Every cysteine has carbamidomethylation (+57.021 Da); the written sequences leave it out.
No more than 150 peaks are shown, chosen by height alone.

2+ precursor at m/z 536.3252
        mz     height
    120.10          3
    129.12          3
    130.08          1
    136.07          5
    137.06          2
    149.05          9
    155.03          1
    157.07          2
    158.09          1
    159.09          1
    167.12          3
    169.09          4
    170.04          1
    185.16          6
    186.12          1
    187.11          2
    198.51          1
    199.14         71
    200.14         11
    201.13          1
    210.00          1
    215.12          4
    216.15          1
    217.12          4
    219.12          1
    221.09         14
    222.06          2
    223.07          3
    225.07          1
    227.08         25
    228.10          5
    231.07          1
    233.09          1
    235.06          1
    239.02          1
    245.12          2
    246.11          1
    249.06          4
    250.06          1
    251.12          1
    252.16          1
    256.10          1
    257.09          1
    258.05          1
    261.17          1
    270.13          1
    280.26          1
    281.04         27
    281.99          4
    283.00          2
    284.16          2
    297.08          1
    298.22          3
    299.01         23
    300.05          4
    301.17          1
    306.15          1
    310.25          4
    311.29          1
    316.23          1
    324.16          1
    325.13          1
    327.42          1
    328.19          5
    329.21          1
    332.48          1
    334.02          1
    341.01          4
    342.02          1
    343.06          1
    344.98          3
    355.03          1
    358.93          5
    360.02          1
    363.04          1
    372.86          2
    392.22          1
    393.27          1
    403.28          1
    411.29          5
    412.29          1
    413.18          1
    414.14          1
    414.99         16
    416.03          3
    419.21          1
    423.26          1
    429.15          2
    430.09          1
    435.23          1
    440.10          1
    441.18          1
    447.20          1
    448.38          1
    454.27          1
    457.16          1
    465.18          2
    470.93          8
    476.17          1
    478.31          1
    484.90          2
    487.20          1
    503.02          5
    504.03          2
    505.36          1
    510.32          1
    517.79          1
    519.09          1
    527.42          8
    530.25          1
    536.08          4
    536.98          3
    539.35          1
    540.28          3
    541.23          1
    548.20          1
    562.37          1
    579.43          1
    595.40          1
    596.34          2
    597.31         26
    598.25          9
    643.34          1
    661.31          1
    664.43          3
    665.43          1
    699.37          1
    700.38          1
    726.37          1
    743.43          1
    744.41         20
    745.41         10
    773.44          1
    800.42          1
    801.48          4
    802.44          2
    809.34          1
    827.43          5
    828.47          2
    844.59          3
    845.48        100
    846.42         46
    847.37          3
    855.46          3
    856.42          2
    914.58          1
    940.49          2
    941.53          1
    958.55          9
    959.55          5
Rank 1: IITFGELLR(+10.01)
Confidence: confident
Formula: C44[13C]6H84N8[15N]4O13
Calculated mass: 1070.6363 Da
Mass error: -0.5 ppm
Explained intensity: 59%
Cleavages seen: 8 of 8
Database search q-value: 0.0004
From protein: Acetyl-coenzyme A synthetase 2 (ACS2, P52910)
Protein's organism: Saccharomyces cerevisiae
Neutral mass: 1070.636 Da
Explained peaks: 120.10 -> immonium F, 167.12 -> y1-H2O, 185.16 -> y1, 199.14 -> a2, 227.08 -> b2, 298.22 -> y2, 299.01 -> y5++, 310.25 -> b3-H2O, 328.19 -> b3, 372.86 -> y6++, 411.29 -> y3, 412.29 -> y3 iso1, 527.42 -> precursor-H2O++, 540.28 -> y4, 541.23 -> y4 iso1, 597.31 -> y5, 598.25 -> y5 iso1, 744.41 -> y6, 745.41 -> y6 iso1, 827.43 -> y7-H2O, 845.48 -> y7, 846.42 -> y7 iso1, 958.55 -> y8, 959.55 -> y8 iso1

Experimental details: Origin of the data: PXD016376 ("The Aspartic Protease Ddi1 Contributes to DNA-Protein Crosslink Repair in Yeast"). Organism: Saccharomyces cerevisiae. Conditions of this sample: material: chromatin fraction. enzyme=trypsin. Precursors were fragmented using HCD; instrument: Orbitrap Fusion. MS2 resolution: low (0.5 m/z tolerance).